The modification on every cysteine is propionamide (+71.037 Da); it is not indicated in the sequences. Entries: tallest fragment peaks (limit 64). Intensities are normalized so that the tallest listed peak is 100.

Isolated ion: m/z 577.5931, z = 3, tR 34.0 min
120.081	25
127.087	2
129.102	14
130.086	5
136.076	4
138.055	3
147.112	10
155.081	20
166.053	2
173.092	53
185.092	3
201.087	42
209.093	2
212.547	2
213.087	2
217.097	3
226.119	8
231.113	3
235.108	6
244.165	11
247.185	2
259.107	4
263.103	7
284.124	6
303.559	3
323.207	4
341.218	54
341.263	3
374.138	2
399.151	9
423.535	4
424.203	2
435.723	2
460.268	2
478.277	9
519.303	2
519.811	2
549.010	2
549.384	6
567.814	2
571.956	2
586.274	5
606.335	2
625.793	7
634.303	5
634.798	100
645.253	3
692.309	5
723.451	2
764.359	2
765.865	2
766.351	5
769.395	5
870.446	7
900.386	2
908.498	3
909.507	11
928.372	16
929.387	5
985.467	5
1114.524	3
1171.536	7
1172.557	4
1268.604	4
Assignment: AEFDPGQ[Deamidated]DTYQHPPK
Confidence in the match: almost certain, 98%
Elemental formula: C77H107N19O27
Precursor mass error: -0.5 ppm
Matched intensity: 78%
Cleavages seen: 13 of 14
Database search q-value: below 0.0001
Measured neutral mass: 1729.757 Da
Order not shown by the fragments: A1-E2
What each peak is:
- imm(F), 120.081
- internal-PG-CO, 127.087
- y1-H2O, 129.102
- y1-NH3, 130.086
- imm(Y), 136.076
- y1, 147.112
- internal-PG, 155.081
- a2, 173.092
- internal-DP-CO, 185.092
- b2, 201.087
- internal-DP, 213.087
- internal-FD-CO, 235.108
- y2, 244.165
- internal-FD, 263.103
- internal-PGQ[Deamidated], 284.124
- y3-H2O, 323.207
- y3, 341.218
- internal-DPGQ[Deamidated], 399.151
- y7++, 435.723
- y4-H2O, 460.268
- y4, 478.277
- y10++, 586.274
- y5, 606.335
- y11-H2O++, 625.793
- y11++, 634.798
- y12++, 692.309
- y6, 769.395
- y7, 870.446
- y8, 985.467
- y9, 1114.524
- y10, 1171.536

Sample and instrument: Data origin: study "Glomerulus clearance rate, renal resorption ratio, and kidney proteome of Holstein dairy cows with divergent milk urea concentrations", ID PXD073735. The sample comes from Bos taurus. Sample conditions: strain: German Holstein; material: kidney cortex and medulla; medium: total mixed ration, 15% crude protein. enzyme=trypsin. Recorded on Q Exactive HF.